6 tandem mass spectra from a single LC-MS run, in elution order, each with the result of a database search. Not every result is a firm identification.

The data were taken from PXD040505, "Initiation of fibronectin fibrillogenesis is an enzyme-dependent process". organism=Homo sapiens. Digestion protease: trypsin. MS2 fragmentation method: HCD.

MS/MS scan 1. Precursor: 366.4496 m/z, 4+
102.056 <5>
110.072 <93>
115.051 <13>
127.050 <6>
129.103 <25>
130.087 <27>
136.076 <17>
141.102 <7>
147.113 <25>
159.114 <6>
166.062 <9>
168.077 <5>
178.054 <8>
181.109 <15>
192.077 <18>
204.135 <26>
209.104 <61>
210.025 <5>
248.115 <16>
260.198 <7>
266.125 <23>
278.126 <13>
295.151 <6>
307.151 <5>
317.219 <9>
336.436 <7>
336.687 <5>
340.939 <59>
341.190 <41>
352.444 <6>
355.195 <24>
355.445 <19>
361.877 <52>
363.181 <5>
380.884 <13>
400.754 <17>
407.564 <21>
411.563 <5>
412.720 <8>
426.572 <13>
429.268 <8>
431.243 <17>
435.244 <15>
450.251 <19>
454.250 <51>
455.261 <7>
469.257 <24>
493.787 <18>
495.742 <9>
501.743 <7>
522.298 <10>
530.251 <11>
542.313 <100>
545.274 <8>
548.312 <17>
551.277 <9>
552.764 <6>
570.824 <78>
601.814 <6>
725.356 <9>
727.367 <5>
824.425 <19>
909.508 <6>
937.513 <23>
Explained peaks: {"110.072": "imm(H)", "570.824": "y10++", "130.087": "y1-NH3+", "147.113": "y1+", "129.103": "y1-H2O+", "469.257": "y13+++", "266.125": "int GAH", "450.251": "y12+++", "493.787": "y8++", "400.754": "y6++", "426.572": "y11+++", "380.884": "y10+++", "115.051": "b2+", "522.298": "y9++", "429.268": "y7++", "260.198": "y2+", "552.764": "b11++", "102.056": "imm(E)", "363.181": "int GAHP", "168.077": "b3-H2O+"}
Likeliest peptide: GGAHPGEGRVE[Carbamidomethyl]VLK (outside chance, 30%); GGAHPGE[Carbamidomethyl]GRVEVLK (outside chance, 30%); GGAH[Carbamidomethyl]PGEGRVEVLK (outside chance, 5%); something unlisted (outside chance, 35%)
Precursor neutral mass: 1461.769 Da

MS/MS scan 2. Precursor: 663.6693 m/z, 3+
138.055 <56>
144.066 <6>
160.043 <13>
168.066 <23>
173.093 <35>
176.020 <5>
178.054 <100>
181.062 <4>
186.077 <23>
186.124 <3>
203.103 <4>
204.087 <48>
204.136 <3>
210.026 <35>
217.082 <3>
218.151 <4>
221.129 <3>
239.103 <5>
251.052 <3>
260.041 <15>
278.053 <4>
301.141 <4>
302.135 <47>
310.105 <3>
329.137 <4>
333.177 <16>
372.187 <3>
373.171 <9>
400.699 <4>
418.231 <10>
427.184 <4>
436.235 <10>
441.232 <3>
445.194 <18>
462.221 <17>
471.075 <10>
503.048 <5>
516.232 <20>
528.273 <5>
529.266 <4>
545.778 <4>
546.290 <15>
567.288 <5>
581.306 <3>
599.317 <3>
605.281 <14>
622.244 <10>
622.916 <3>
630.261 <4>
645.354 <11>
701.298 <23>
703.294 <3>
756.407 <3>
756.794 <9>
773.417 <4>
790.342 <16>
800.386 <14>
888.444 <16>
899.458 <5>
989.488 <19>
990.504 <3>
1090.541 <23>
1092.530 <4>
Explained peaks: {"1090.541": "y10+", "989.488": "y9+", "888.444": "y8+", "546.290": "y5+", "800.386": "b8+", "645.354": "y6+", "418.231": "y4+", "899.458": "b9+", "528.273": "y5-H2O+", "545.778": "y10++", "773.417": "y7+", "529.266": "y5-NH3+", "218.151": "y2+", "400.699": "b8++", "441.232": "b9-H2O++", "581.306": "b5-H2O+", "599.317": "b5+", "372.187": "b3+"}
Likeliest peptide: [Carbamidomethyl]-EGKQVGSGVTTDQVQAEAK (outside chance, 35%); EGK[Carbamidomethyl]QVGSGVTTDQVQAEAK (outside chance, 20%); E[Carbamidomethyl]GKQVGSGVTTDQVQAEAK (outside chance, 15%); something unlisted (outside chance, 30%)
Precursor neutral mass: 1987.986 Da

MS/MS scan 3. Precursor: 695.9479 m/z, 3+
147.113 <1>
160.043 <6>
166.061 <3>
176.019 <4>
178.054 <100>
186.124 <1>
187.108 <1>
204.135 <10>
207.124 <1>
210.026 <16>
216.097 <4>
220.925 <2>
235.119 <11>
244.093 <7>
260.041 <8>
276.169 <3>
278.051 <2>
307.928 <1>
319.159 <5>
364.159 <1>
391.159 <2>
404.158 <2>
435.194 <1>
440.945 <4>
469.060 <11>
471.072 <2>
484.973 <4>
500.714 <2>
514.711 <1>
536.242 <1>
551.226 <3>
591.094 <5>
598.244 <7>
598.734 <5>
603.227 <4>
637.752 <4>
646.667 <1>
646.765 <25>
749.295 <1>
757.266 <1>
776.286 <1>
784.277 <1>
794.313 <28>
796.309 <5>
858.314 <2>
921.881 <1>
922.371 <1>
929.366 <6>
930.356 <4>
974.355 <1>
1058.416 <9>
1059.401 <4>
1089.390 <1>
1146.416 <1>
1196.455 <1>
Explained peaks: {"794.313": "b6+", "646.765": "y11++", "204.135": "y2+", "1058.416": "y9+", "598.244": "y10++", "244.093": "b2+", "929.366": "y8+", "319.159": "y3+", "216.097": "a2+", "637.752": "y11-H2O++", "551.226": "int FKC[Carbamidomethyl]D", "858.314": "y7+", "404.158": "int KC[Carbamidomethyl]D", "391.159": "b3+", "364.159": "int PHE", "186.124": "y2-H2O+", "921.881": "y15++", "147.113": "y1+", "187.108": "y2-NH3+", "784.277": "y13++", "514.711": "b8++"}
Likeliest peptide: [Carbamidomethyl]-GEFKC[Carbamidomethyl]DPHEATC[Carbamidomethyl]YDDGK (uncertain, 55%); GE[Carbamidomethyl]FKC[Carbamidomethyl]DPHEATC[Carbamidomethyl]YDDGK (outside chance, 20%); something unlisted (outside chance, 25%)
Precursor neutral mass: 2084.822 Da

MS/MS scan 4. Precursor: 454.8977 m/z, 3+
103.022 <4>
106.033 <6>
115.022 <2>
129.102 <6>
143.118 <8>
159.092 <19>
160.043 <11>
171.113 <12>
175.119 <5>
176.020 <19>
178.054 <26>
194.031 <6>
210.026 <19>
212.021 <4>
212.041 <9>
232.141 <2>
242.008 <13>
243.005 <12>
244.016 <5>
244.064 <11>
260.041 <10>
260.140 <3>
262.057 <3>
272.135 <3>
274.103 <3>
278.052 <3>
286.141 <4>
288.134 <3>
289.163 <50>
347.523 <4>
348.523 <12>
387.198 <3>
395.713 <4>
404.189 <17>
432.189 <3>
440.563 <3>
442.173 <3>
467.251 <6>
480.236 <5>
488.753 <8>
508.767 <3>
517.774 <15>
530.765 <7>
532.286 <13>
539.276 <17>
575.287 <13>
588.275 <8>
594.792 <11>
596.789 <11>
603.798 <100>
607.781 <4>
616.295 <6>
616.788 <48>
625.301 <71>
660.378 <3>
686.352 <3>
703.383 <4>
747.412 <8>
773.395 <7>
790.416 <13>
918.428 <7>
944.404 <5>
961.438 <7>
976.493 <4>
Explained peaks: {"625.301": "y10++", "289.163": "y2+", "616.788": "y10-NH3++", "159.092": "imm(W)", "539.276": "y8++", "404.189": "y3+", "790.416": "y6+", "532.286": "y4+", "171.113": "b2+", "594.792": "b10++", "596.789": "y9++", "488.753": "y7++", "588.275": "y9-NH3++", "143.118": "a2+", "530.765": "y8-NH3++", "773.395": "y6-NH3+", "616.295": "y10-H2O++", "480.236": "y7-NH3++", "175.119": "y1+", "395.713": "y6++", "976.493": "y7+", "286.141": "b3+", "703.383": "y5+", "274.103": "int GDT", "288.134": "int TW", "272.135": "y2-NH3+", "686.352": "y5-NH3+", "387.198": "y6-NH3++", "260.140": "int TW-CO"}
Likeliest peptide: IGDTWSK[Carbamyl]KDNR (uncertain, 50%); IGDTWSKK[Carbamyl]DNR (outside chance, 35%)
Precursor neutral mass: 1361.671 Da

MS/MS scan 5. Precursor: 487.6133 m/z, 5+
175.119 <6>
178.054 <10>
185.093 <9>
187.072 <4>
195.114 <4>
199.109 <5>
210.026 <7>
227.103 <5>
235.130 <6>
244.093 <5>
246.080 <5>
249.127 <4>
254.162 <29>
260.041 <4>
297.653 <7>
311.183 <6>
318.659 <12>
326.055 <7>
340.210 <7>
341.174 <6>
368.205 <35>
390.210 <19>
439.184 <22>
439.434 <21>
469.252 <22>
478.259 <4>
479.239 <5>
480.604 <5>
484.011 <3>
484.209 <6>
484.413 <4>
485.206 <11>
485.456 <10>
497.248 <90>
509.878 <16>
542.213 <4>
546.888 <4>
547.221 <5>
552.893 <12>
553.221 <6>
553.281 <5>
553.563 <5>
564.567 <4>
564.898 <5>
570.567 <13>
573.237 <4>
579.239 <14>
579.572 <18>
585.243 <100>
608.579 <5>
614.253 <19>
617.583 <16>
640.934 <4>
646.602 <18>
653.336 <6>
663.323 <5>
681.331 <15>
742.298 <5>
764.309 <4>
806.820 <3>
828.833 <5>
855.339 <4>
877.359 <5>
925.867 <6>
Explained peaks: none made
Likeliest peptide: unidentified
Precursor neutral mass: 2433.030 Da

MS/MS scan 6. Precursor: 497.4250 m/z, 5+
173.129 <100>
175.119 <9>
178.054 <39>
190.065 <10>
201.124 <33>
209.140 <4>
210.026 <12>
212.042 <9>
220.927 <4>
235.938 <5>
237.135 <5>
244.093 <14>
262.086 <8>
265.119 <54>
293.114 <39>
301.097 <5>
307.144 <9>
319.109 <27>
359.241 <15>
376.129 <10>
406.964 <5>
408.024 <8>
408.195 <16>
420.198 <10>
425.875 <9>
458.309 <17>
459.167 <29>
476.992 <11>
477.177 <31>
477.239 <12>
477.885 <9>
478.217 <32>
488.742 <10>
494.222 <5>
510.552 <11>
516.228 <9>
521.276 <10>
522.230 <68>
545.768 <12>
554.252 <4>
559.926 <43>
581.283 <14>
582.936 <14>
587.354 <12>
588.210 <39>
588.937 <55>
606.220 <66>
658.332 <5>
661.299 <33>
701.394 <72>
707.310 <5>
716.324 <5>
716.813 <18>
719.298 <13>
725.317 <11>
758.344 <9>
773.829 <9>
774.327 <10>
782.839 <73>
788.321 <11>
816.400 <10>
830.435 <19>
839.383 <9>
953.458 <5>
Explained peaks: {"173.129": "int LS-CO", "782.839": "y13++", "522.230": "y13+++", "606.220": "b5+", "588.937": "y15+++", "559.926": "y14+++", "588.210": "b5-H2O+", "661.299": "y11++", "201.124": "int LS", "477.177": "b4+", "459.167": "b4-H2O+", "319.109": "b2+", "716.813": "y12-NH3++", "408.195": "y3+", "244.093": "int DQ", "581.283": "y10++", "719.298": "b6+", "545.768": "y9++", "477.239": "y8++", "788.321": "b7-H2O+", "521.276": "y4+", "816.400": "y7+", "774.327": "y13-NH3++", "190.065": "a1+", "376.129": "b3+", "839.383": "y14++", "773.829": "y13-H2O++", "307.144": "y2+", "262.086": "int TC[Carbamidomethyl]", "716.324": "y12-H2O++", "953.458": "y8+", "658.332": "y5+", "301.097": "b2-H2O+"}
Likeliest peptide: [Carbamidomethyl]-C[Carbamidomethyl]TGTELSLDQC[Carbamidomethyl]AHHGTHITC[Carbamidomethyl]K (favoured, 70%); something unlisted (outside chance, 30%)
Precursor neutral mass: 2482.089 Da